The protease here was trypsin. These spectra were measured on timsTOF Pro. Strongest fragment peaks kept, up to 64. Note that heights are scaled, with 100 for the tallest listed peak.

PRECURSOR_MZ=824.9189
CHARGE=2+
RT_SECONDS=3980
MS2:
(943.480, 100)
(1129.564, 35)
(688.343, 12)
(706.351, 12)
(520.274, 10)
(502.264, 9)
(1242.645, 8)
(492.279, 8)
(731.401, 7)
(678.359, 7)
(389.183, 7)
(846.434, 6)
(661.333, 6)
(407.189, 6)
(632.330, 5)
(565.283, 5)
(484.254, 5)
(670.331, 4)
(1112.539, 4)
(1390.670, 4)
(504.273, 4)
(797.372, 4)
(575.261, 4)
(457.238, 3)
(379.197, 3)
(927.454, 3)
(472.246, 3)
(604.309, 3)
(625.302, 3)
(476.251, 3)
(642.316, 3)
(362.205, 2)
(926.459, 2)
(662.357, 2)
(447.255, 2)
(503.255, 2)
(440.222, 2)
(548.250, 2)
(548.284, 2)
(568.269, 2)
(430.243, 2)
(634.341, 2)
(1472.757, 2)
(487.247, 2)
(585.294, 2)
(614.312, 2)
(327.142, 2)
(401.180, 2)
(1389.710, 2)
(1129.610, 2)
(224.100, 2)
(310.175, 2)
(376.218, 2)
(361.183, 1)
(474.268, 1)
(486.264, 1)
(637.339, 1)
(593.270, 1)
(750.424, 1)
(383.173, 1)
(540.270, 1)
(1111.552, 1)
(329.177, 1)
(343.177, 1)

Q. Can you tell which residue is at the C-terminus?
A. K (lysine).

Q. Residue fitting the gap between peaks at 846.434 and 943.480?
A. They sit 97.046 apart, and that matches proline (P) (residue mass 97.053).

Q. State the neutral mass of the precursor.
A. Taking the proton mass 1.00728 off the m/z and then multiplying by 2 gives 1647.823 Da.

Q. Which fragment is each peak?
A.
m/z 376.218: y3 +QTK
m/z 504.273: y4 +Q
m/z 632.330: y5 +Q
m/z 731.401: y6 +V
m/z 846.434: y7 +D
m/z 943.480: y8 +P
m/z 472.246: y8²⁺
m/z 1129.564: y9 +W
m/z 565.283: y9²⁺
m/z 1242.645: y10 +L
m/z 1389.710: y11 +F
m/z 407.189: b4
m/z 520.274: b5 +L
m/z 706.351: b6 +W
m/z 486.264: y4-H2O
m/z 487.247: y4-NH3
m/z 926.459: y8-NH3
m/z 1111.552: y9-H2O
m/z 1112.539: y9-NH3
m/z 1472.757: y12-H2O
m/z 389.183: b4-H2O
m/z 502.264: b5-H2O
m/z 688.343: b6-H2O
m/z 379.197: a4
m/z 492.279: a5
m/z 678.359: a6
m/z 362.205: int. TFL
m/z 548.284: int. TFLW
m/z 568.269: int. PDVQQ

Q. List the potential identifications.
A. GTTFLWPDVQQQTK, confident

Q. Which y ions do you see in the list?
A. y3, y4, y5, y6, y7, y8, y9, y10 and y11.